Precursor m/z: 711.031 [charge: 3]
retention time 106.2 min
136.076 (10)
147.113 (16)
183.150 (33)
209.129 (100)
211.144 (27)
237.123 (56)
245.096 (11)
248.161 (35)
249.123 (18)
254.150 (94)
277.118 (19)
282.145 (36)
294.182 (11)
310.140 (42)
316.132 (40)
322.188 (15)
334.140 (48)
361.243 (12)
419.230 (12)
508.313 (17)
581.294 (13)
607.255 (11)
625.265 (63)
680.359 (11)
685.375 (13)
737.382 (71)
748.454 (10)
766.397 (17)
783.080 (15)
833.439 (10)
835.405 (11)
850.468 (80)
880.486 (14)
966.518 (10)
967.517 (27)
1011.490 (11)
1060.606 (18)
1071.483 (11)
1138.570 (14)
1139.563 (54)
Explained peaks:
m/z 850.468: y8+
m/z 737.382: y7+
m/z 625.265: internal PM(ox)APPD
m/z 334.140: b3+
m/z 310.140: internal PPD
m/z 316.132: b3-H2O+
m/z 282.145: y5-H2O++
m/z 277.118: b2+
m/z 249.123: a2+
m/z 1060.606: y10+
m/z 147.113: y1+
m/z 685.375: y13++
m/z 581.294: y5+
m/z 680.359: y6+
m/z 1071.483: b10+
m/z 294.182: y2+
m/z 833.439: y8-NH3+
Top hit: FEGIPM(ox)APPDPILGVSEAFK [0.98]
Modifications: oxidation on M6
Theoretical neutral mass: 2130.0707 Da
Share of listed intensity explained: 46%
Bonds covered: 10 of 19
Taxon: Cajanus cajan
Precursor neutral mass: 2130.071 Da
Order not shown by the fragments: F1-E2, I4-A7, P8-D10, P11-I12, S16-A18

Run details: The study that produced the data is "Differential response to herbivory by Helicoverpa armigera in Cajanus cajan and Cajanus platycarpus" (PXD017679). The sample material stems from Cajanus cajan. Experimental condition: material: leaf. Proteins were subjected to digestion with trypsin. The instrument in this experiment was Q Exactive HF.